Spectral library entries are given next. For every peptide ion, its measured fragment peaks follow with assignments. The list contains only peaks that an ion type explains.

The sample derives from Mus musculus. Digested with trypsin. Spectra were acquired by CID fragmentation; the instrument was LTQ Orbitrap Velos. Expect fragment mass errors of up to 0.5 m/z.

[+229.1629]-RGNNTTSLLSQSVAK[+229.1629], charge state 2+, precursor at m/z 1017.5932
376.29 -- 22 "y1+", 447.33 -- 29 "y2+"
633.49 -- 20 "y4+", 848.51 -- 36 "y6+"
961.57 -- 20 "y7+", 1008.89 -- 100 "prec-H2O++"
1074.65 -- 14 "y8+", 1158.67 -- 10 "a9+"
1161.71 -- 13 "y9+", 1186.63 -- 26 "b9+"
1262.69 -- 13 "y10+", 1273.64 -- 10 "b10+"
1401.67 -- 15 "b11+", 1587.77 -- 26 "b13+"
1630.83 -- 11 "y14-H2O+ or a14+", 1648.92 -- 15 "y14+"
1658.80 -- 31 "b14+"
Assignment confidence: confident

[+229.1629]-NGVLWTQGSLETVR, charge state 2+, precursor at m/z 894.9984
344.24 -- 20 "b1+", 375.19 -- 15 "y3+"
401.24 -- 31 "b2+", 472.35 -- 32 "a3+"
500.31 -- 65 "b3+", 613.44 -- 71 "b4+"
761.39 -- 31 "y7+", 771.48 -- 17 "a5+"
799.43 -- 55 "b5+", 886.26 -- 79 "prec-H2O++"
990.47 -- 66 "y9+", 991.46 -- 13 "y9+ isotope"
1028.57 -- 16 "b7+", 1085.54 -- 10 "b8+"
1172.61 -- 16 "b9+", 1176.53 -- 82 "y10+"
1177.50 -- 16 "y10+ isotope", 1285.60 -- 10 "b10+"
1289.63 -- 100 "y11+", 1290.57 -- 22 "y11+ isotope"
1388.72 -- 12 "y12+", 1414.65 -- 35 "b11+"
1445.72 -- 34 "y13+", 1596.79 -- 12 "b13-H2O+"
1614.86 -- 11 "b13+"
Assignment confidence: confident

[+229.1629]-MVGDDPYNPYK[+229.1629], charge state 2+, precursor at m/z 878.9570
361.19 -- 6 "b1+", 376.23 -- 6 "y1+"
460.29 -- 5 "b2+", 517.26 -- 2 "b3+"
632.35 -- 33 "b4+", 633.32 -- 6 "b4+ isotope"
636.35 -- 27 "y3+", 637.40 -- 5 "y3+ isotope"
747.36 -- 87 "b5+", 748.35 -- 11 "b5+ isotope"
750.42 -- 7 "y4+", 913.44 -- 3 "y5+"
992.58 -- 2 "y6-H2O+", 1007.44 -- 6 "b7+"
1010.53 -- 100 "y6+", 1011.56 -- 15 "y6+ isotope"
1107.56 -- 3 "y7-H2O+", 1121.45 -- 18 "b8+"
1122.42 -- 5 "b8+ isotope", 1125.50 -- 29 "y7+"
1126.56 -- 5 "y7+ isotope", 1297.51 -- 10 "y9+"
1381.65 -- 5 "b10+", 1396.61 -- 7 "y10+"
Assignment confidence: confident